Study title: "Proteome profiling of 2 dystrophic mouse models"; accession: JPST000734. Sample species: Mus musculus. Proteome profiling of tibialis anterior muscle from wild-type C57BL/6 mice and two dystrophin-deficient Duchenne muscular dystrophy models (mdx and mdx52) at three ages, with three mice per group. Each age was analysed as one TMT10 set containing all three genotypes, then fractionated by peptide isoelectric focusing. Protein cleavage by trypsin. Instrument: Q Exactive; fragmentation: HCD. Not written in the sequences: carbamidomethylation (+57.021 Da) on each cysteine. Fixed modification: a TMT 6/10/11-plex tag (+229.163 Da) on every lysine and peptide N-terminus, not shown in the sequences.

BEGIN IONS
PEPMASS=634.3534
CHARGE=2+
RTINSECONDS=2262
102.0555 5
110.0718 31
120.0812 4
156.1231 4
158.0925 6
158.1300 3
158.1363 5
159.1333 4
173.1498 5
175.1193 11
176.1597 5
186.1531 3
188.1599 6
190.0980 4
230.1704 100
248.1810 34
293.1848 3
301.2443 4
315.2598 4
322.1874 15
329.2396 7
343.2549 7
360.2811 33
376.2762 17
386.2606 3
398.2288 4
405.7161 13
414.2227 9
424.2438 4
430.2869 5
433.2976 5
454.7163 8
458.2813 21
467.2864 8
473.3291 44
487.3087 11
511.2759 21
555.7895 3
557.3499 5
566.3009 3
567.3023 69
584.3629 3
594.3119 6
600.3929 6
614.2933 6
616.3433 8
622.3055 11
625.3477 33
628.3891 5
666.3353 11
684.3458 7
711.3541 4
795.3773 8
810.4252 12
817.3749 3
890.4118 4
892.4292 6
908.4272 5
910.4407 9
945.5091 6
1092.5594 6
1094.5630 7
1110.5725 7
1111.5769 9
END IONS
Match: LDVAEPK and a calcium ion in place of two protons (+37.947 Da), position not fixed by the fragments (90%)
Protein match: Obscurin (Obscn, A2AAJ9); Taxon: Mus musculus; Precursor neutral mass: 1266.692 Da
Fragment annotation:
230.1704	tag ion
315.2598	a1
343.2549	b1
376.2762	y1
405.7161	y5^2
430.2869	a2
454.7163	y6-17^2
458.2813	b2
473.3291	y2
557.3499	b3
600.3929	a4
622.3055	y3-18
625.3477	precursor-18^2
628.3891	b4
711.3541	y4
795.3773	b5
810.4252	y5
892.4292	b6
908.4272	y6-17